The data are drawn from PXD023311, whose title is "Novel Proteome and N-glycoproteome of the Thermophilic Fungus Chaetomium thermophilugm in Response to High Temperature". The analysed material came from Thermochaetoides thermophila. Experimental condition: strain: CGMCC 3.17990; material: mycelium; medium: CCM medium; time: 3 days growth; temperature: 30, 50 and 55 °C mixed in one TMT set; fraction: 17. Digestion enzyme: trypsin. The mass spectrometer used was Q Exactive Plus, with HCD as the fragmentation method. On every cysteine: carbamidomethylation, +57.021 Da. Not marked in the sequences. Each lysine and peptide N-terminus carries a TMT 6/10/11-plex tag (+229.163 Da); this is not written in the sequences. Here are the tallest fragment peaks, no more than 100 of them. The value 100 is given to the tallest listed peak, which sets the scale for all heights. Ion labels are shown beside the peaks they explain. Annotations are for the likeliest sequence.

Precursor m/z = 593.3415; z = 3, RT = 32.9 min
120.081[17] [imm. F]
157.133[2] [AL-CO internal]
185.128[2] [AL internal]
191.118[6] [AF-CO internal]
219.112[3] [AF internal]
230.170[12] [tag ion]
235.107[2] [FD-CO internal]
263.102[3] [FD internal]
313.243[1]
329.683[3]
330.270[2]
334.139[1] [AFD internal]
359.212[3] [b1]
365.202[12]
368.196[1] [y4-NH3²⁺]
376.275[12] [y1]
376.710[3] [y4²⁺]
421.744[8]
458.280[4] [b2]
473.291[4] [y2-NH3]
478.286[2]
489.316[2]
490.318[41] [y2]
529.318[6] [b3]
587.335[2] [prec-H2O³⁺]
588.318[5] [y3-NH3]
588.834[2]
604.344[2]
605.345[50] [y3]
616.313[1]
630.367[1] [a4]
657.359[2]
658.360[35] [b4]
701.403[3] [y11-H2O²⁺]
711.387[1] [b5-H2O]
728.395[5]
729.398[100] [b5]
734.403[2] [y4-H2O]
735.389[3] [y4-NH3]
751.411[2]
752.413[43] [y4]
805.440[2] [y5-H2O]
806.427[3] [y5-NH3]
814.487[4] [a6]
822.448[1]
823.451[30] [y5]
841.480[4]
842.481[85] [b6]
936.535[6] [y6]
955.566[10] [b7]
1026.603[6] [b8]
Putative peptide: EVAEALLAFDNK
How sure: 99%
Modified residues: only the fixed ones; Elemental formula: C75[13C]8H134N16[15N]2O24; Monoisotopic mass: 1777.0027 Da; Intensity explained: 91%; Precursor neutral mass: 1777.003 Da; Residues the ladder does not order: none